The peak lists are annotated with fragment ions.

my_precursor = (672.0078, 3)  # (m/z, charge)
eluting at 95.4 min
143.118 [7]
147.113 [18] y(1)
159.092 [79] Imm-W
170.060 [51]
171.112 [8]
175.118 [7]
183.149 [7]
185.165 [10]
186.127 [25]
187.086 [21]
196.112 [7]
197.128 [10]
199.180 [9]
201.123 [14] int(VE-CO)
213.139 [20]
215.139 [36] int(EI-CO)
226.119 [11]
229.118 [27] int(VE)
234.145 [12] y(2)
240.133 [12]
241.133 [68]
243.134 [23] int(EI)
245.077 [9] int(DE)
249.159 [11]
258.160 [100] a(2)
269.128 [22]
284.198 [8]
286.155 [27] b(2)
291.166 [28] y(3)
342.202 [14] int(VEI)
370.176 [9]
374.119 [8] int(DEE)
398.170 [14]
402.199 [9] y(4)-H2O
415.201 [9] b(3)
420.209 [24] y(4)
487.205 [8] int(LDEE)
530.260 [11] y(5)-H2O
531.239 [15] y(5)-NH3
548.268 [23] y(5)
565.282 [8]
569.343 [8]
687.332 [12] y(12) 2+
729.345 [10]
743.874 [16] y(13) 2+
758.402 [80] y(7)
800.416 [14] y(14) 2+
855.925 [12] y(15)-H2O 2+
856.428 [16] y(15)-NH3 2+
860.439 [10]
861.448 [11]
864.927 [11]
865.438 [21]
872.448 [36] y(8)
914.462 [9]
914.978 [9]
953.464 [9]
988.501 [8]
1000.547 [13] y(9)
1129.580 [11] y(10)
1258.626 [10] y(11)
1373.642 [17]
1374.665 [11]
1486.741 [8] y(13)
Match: WVEILDEEKNPIQEGSK (prob. 99%)
Elemental formula: C89H140N22O31; Precursor error: -1.9 ppm; Backbone bonds with an ion: 14 of 16; Species: Glycine max; Neutral mass: 2013.002 Da; Residues the ladder does not order: W1-V2, P11-I12

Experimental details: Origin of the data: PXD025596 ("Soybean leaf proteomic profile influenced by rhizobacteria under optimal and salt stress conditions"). Derived from Glycine max. Leaf protein extracted with a plant total protein kit after methanol/acetone washes, tryptic digestion, shotgun LC-MS/MS on Orbitrap, Mascot search against soybean RefSeq. Sample details: material: leaf; setting: growth chamber, vermiculite; time: 28 days after planting. Protease used: trypsin. Recorded on Q Exactive HF.